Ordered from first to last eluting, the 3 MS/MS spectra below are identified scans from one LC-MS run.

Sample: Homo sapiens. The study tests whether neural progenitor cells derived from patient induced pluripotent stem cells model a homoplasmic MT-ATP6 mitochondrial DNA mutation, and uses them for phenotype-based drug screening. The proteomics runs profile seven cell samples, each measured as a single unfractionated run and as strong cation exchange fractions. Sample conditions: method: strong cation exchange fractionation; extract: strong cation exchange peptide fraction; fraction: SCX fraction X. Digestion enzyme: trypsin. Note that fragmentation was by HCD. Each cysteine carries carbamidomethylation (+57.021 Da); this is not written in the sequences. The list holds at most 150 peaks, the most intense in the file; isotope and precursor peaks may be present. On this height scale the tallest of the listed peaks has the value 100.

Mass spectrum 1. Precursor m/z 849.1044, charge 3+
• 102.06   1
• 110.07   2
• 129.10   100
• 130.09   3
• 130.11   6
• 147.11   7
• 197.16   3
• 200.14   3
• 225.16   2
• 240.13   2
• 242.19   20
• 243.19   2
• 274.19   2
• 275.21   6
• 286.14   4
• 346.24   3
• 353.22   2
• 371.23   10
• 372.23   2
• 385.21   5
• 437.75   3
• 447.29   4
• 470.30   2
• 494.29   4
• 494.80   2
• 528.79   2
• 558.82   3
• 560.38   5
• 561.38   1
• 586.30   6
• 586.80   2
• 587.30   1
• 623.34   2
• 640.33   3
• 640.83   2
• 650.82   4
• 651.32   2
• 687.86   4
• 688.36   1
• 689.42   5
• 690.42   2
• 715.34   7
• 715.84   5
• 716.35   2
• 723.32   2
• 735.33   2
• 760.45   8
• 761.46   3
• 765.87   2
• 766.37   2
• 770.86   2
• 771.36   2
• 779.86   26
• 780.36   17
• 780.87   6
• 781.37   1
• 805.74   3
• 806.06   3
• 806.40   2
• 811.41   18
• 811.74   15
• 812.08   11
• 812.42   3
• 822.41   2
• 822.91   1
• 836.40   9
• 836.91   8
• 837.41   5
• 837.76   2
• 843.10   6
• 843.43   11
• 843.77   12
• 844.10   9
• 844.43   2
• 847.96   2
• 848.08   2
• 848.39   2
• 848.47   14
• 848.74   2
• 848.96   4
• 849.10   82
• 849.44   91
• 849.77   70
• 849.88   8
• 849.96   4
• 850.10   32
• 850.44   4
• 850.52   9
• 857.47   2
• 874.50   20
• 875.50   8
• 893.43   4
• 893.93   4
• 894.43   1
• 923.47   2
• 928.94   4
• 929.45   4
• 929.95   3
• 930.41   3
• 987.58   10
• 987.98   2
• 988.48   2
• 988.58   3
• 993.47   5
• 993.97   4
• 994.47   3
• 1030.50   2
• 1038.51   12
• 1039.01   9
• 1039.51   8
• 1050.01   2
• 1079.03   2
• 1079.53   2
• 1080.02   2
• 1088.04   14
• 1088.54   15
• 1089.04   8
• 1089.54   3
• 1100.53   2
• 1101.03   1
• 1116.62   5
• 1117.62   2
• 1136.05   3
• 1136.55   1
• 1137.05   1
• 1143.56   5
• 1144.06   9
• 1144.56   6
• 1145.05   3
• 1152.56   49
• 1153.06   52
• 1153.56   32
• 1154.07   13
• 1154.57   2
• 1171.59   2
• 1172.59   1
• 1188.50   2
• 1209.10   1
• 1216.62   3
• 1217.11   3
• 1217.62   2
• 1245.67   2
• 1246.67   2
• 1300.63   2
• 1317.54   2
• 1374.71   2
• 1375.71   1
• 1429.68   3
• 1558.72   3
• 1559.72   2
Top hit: IKEVTERAEDEEEINAELTAKK (confident)
Chemical formula: C107H181N29O42
Ions assigned: 147.11 -> y1+; 275.21 -> y2+; 346.24 -> y3+; 447.29 -> y4+; 560.38 -> y5+; 689.42 -> y6+; 760.45 -> y7+; 874.50 -> y8+; 437.75 -> y8++; 987.58 -> y9+; 494.29 -> y9++; 1116.62 -> y10+; 558.82 -> y10++; 1245.67 -> y11+; 623.34 -> y11++; 1374.71 -> y12+; 687.86 -> y12++; 923.47 -> y16++; 987.98 -> y17++; 1038.51 -> y18++; 1088.04 -> y19++; 1152.56 -> y20++; 1216.62 -> y21++; 811.41 -> y21+++; 242.19 -> b2+; 371.23 -> b3+; 470.30 -> b4+; 528.79 -> b9++; 1171.59 -> b10+; 586.30 -> b10++; 1300.63 -> b11+; 650.82 -> b11++; 1429.68 -> b12+; 715.34 -> b12++; 1558.72 -> b13+; 779.86 -> b13++; 836.40 -> b14++; 893.43 -> b15++; 928.94 -> b16++; 993.47 -> b17++; 1050.01 -> b18++; 1100.53 -> b19++; 1136.05 -> b20++; 129.10 -> y1-H2O+; 130.09 -> y1-NH3+; 857.47 -> y8-NH3+; 1079.03 -> y19-H2O++; 1143.56 -> y20-H2O++; 1144.06 -> y20-NH3++; 225.16 -> b2-NH3+; 353.22 -> b3-H2O+; 770.86 -> b13-H2O++; 843.10 -> prec-H2O+++; 843.43 -> prec-NH3+++; 849.10 -> prec+++; 200.14 -> int(AK); 102.06 -> immonium E; 130.11 -> y1-H2O+ 13C; 243.19 -> b2+ 13C; 372.23 -> b3+ 13C; 494.80 -> y9++ 13C; 561.38 -> y5+ 13C; 586.80 -> b10++ 13C; 587.30 -> b10++ 13C2; 651.32 -> b11++ 13C; 688.36 -> y12++ 13C; 690.42 -> y6+ 13C; 715.84 -> b12++ 13C; 716.35 -> b12++ 13C2; 761.46 -> y7+ 13C; 771.36 -> b13-H2O++ 13C; 780.36 -> b13++ 13C; 780.87 -> b13++ 13C2; 781.37 -> b13++ 13C3; 811.74 -> y21+++ 13C; 812.08 -> y21+++ 13C2; 812.42 -> y21+++ 13C3; 836.91 -> b14++ 13C; 837.41 -> b14++ 13C2; 843.77 -> prec-NH3+++ 13C; 844.10 -> prec-NH3+++ 13C2; 844.43 -> prec-NH3+++ 13C3; 849.44 -> prec+++ 13C; 849.77 -> prec+++ 13C2; 850.10 -> prec+++ 13C3; 875.50 -> y8+ 13C; 893.93 -> b15++ 13C; 894.43 -> b15++ 13C2; 929.45 -> b16++ 13C; 929.95 -> b16++ 13C2; 988.48 -> y17++ 13C; 988.58 -> y9+ 13C; 993.97 -> b17++ 13C; 994.47 -> b17++ 13C2; 1039.01 -> y18++ 13C; 1039.51 -> y18++ 13C2; 1079.53 -> y19-H2O++ 13C; 1088.54 -> y19++ 13C; 1089.04 -> y19++ 13C2; 1089.54 -> y19++ 13C3; 1101.03 -> b19++ 13C; 1117.62 -> y10+ 13C; 1136.55 -> b20++ 13C; 1137.05 -> b20++ 13C2; 1144.56 -> y20-NH3++ 13C; 1145.05 -> y20-NH3++ 13C2; 1153.06 -> y20++ 13C; 1153.56 -> y20++ 13C2; 1154.07 -> y20++ 13C3; 1172.59 -> b10+ 13C; 1217.11 -> y21++ 13C; 1217.62 -> y21++ 13C2; 1246.67 -> y11+ 13C; 1375.71 -> y12+ 13C; 1559.72 -> b13+ 13C

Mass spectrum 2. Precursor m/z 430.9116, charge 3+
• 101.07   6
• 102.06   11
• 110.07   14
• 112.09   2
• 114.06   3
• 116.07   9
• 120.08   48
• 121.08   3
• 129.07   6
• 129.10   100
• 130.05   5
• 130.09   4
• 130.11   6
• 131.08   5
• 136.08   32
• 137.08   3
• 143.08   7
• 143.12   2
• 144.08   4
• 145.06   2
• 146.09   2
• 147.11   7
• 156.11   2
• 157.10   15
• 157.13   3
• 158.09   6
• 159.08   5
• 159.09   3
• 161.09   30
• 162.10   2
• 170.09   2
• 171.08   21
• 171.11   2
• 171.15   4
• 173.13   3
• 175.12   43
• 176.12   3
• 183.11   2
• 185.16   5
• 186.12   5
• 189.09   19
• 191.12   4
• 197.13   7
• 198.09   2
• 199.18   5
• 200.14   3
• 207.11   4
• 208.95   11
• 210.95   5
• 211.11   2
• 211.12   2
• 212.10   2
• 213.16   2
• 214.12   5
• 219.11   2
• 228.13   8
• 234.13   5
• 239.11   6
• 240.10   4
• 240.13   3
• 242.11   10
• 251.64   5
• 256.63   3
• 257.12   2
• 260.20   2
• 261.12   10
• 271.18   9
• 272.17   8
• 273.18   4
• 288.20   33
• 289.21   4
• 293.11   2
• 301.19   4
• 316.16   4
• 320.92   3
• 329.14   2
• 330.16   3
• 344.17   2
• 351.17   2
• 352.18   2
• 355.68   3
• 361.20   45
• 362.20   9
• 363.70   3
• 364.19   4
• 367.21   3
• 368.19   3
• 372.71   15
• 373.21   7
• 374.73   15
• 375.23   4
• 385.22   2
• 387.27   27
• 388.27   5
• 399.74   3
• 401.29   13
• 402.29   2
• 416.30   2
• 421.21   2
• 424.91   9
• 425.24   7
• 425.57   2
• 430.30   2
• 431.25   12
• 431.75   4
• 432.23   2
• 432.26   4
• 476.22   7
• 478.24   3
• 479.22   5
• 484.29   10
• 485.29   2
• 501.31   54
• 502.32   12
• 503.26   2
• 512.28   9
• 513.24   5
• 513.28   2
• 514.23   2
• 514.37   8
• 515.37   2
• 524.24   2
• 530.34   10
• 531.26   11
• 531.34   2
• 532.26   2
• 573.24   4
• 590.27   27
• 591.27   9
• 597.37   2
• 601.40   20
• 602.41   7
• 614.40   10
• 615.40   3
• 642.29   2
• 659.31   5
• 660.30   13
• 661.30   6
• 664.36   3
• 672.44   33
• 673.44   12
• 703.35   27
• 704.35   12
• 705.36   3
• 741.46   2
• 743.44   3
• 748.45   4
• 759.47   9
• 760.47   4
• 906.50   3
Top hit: QQKYEINVLR (confident)
Chemical formula: C57H95N17O17
Ions assigned: 175.12 -> y1+; 288.20 -> y2+; 387.27 -> y3+; 501.31 -> y4+; 614.40 -> y5+; 743.44 -> y6+; 906.50 -> y7+; 257.12 -> b2+; 385.22 -> b3+; 158.09 -> y1-NH3+; 271.18 -> y2-NH3+; 484.29 -> y4-NH3+; 597.37 -> y5-NH3+; 239.11 -> b2-H2O+; 240.10 -> b2-NH3+; 367.21 -> b3-H2O+; 368.19 -> b3-NH3+; 531.26 -> b4-NH3+; 659.31 -> b5-H2O+; 660.30 -> b5-NH3+; 330.16 -> b5-H2O++; 101.07 -> a1+; 424.91 -> prec-H2O+++; 421.21 -> int(KYE); 102.06 -> immonium E; 112.09 -> immonium R-NH3; 136.08 -> immonium Y; 137.08 -> immonium Y 13C; 176.12 -> y1+ 13C; 289.21 -> y2+ 13C; 388.27 -> y3+ 13C; 425.24 -> prec-H2O+++ 13C; 425.57 -> prec-H2O+++ 13C2; 485.29 -> y4-NH3+ 13C; 502.32 -> y4+ 13C; 532.26 -> b4-NH3+ 13C; 615.40 -> y5+ 13C; 661.30 -> b5-NH3+ 13C

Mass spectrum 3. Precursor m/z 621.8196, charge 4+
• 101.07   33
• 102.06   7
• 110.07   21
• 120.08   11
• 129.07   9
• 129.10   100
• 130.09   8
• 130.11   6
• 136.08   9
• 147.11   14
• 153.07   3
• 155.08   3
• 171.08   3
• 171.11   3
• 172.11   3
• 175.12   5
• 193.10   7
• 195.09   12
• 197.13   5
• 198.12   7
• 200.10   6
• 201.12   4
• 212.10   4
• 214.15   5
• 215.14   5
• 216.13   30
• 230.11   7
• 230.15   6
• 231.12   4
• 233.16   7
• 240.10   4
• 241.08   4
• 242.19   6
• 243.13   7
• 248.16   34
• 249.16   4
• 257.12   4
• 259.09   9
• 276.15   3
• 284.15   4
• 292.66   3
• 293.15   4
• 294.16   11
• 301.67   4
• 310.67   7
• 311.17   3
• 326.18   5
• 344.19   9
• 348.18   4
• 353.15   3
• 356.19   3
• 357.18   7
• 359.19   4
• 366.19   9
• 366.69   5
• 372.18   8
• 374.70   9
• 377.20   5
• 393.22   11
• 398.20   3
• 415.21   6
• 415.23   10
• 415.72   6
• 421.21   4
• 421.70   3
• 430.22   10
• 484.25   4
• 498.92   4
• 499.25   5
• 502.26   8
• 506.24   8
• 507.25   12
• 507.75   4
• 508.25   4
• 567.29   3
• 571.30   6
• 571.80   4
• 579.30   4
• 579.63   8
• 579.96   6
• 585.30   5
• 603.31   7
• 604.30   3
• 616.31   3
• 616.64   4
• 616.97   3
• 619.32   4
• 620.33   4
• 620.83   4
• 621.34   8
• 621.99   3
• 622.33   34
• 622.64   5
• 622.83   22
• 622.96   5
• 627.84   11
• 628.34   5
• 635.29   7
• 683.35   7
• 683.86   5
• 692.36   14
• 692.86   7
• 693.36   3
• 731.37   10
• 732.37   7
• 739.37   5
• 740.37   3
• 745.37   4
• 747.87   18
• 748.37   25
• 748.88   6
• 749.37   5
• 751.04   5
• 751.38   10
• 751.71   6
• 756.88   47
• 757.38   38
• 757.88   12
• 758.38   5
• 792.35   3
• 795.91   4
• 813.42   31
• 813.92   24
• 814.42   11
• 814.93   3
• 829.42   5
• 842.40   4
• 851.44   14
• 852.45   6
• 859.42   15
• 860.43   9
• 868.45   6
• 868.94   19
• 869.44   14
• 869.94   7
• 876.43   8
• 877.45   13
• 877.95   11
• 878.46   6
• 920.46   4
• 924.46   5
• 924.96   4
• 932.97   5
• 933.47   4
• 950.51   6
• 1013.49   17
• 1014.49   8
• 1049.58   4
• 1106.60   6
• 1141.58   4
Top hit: SKQASTQQIEELKHQLEEETK (confident)
Chemical formula: C104H174N30O40
Ions assigned: 147.11 -> y1+; 248.16 -> y2+; 377.20 -> y3+; 506.24 -> y4+; 635.29 -> y5+; 748.37 -> y6+; 876.43 -> y7+; 1013.49 -> y8+; 507.25 -> y8++; 1141.58 -> y9+; 571.30 -> y9++; 627.84 -> y10++; 692.36 -> y11++; 756.88 -> y12++; 813.42 -> y13++; 877.45 -> y14++; 585.30 -> y14+++; 216.13 -> b2+; 344.19 -> b3+; 415.23 -> b4+; 502.26 -> b5+; 603.31 -> b6+; 731.37 -> b7+; 366.19 -> b7++; 859.42 -> b8+; 430.22 -> b8++; 579.63 -> b15+++; 129.10 -> y1-H2O+; 130.09 -> y1-NH3+; 230.15 -> y2-H2O+; 359.19 -> y3-H2O+; 619.32 -> y10-NH3++; 683.35 -> y11-H2O++; 747.87 -> y12-H2O++; 868.45 -> y14-H2O++; 932.97 -> y15-NH3++; 198.12 -> b2-H2O+; 326.18 -> b3-H2O+; 398.20 -> b4-NH3+; 484.25 -> b5-H2O+; 293.15 -> b6-H2O++; 357.18 -> b7-H2O++; 842.40 -> b8-NH3+; 421.21 -> b8-H2O++; 421.70 -> b8-NH3++; 795.91 -> b14-H2O++; 172.11 -> int(QA-CO); 200.10 -> int(QA); 212.10 -> int(TQ-H2O); 215.14 -> int(IE-CO); 230.11 -> int(TQ); 241.08 -> int(EE-H2O); 242.19 -> int(LK); 243.13 -> int(IE); 257.12 -> int(QQ); 259.09 -> int(EE); 372.18 -> int(IEE); 499.25 -> int(QQIE); 508.25 -> int(HQLE); 101.07 -> immonium Q; 102.06 -> immonium E; 110.07 -> immonium H; 130.11 -> y1-H2O+ 13C; 249.16 -> y2+ 13C; 366.69 -> b7++ 13C; 507.75 -> y8++ 13C; 571.80 -> y9++ 13C; 579.96 -> b15+++ 13C; 628.34 -> y10++ 13C; 683.86 -> y11-H2O++ 13C; 692.86 -> y11++ 13C; 693.36 -> y11++ 13C2; 732.37 -> b7+ 13C; 749.37 -> y6+ 13C; 757.38 -> y12++ 13C; 757.88 -> y12++ 13C2; 758.38 -> y12++ 13C3; 813.92 -> y13++ 13C; 814.42 -> y13++ 13C2; 814.93 -> y13++ 13C3; 860.43 -> b8+ 13C; 877.95 -> y14++ 13C; 878.46 -> y14++ 13C2; 933.47 -> y15-NH3++ 13C; 1014.49 -> y8+ 13C